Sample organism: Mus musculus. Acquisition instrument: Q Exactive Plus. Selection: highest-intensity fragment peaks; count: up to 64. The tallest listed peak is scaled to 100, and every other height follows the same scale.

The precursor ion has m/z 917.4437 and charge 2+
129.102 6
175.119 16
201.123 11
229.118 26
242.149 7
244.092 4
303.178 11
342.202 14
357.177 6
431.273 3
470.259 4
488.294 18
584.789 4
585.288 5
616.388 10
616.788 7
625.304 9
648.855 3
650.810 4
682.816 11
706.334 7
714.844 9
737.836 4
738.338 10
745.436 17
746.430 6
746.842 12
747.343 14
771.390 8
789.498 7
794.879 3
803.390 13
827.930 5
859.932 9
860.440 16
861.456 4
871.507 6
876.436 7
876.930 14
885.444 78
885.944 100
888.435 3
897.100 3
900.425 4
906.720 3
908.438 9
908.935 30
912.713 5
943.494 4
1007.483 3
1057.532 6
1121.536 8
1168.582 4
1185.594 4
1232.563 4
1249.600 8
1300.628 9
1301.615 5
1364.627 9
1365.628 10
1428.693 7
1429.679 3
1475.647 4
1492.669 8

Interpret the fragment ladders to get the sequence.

Converting the precursor at m/z 917.4437 (2+) to neutral mass gives 1832.873 Da.

From the C-terminus, the y series, with water plus one proton (19.018) as its origin:
y1 175.119: +156.101 = R
y2 303.178: +128.059 = Q
y3 431.273: +128.095 = K
y4 488.294: +57.021 = G
y5 616.388: +128.094 = K
y6 745.436: +129.048 = E
y8 1007.483: +262.047 = possibly D + M(+15.99)
y9 1121.536: +114.053 = N
y10 1249.600: +128.064 = Q
y11 1364.627: +115.027 = D
y12 1492.669: +128.042 = Q
Difference between MH+ and the last y ion: 341.21 = a stretch of undetermined residues

The b ladder begins at 1.007 (a proton) and is read from the N-terminus:
b2 229.118: +228.111 = possibly D + L/I, or E + V, or M + P
b3 342.202: +113.084 = L/I
b4 470.259: +128.057 = Q
b5 585.288: +115.029 = D

Together the steps give <228.111>LQDQN<262.047>EKGKQR, with each open stretch written as its mass. L is written for L/I.

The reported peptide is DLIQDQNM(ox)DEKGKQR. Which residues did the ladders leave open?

Gap 228.111 -> DL (228.111)
Gap 262.047 -> M(ox)D (262.062)
The peptide's calculated mass is 1832.869 Da.

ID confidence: 0.99
Peak labels:
- 175.119: y1+
- 201.123: a2+
- 229.118: b2+
- 242.149: internal IQ
- 244.092: internal QD
- 303.178: y2+
- 342.202: b3+
- 357.177: internal IQD
- 431.273: y3+
- 470.259: b4+
- 488.294: y4+
- 585.288: b5+
- 616.388: y5+
- 616.788: y10-NH3++
- 625.304: y10++
- 650.810: y11-CH4SO++
- 682.816: y11++
- 714.844: y12-CH4SO++
- 737.836: y12-H2O++
- 738.338: y12-NH3++
- 745.436: y6+
- 746.430: y6+ isotope
- 746.842: y12++
- 747.343: y12++ isotope
- 771.390: y13-CH4SO++
- 794.879: y13-NH3++
- 803.390: y13++
- 827.930: y14-CH4SO++
- 859.932: y14++
- 860.440: y14++ isotope
- 885.444: precursor-CH4SO++
- 885.944: precursor-CH4SO++ isotope
- 908.438: precursor-H2O++
- 908.935: precursor-NH3++
- 943.494: y8-CH4SO+
- 1007.483: y8+
- 1057.532: y9-CH4SO+
- 1121.536: y9+
- 1185.594: y10-CH4SO+
- 1232.563: y10-NH3+
- 1249.600: y10+
- 1300.628: y11-CH4SO+
- 1301.615: y11-CH4SO+ isotope
- 1364.627: y11+
- 1365.628: y11+ isotope
- 1428.693: y12-CH4SO+
- 1429.679: y12-CH4SO+ isotope
- 1475.647: y12-NH3+
- 1492.669: y12+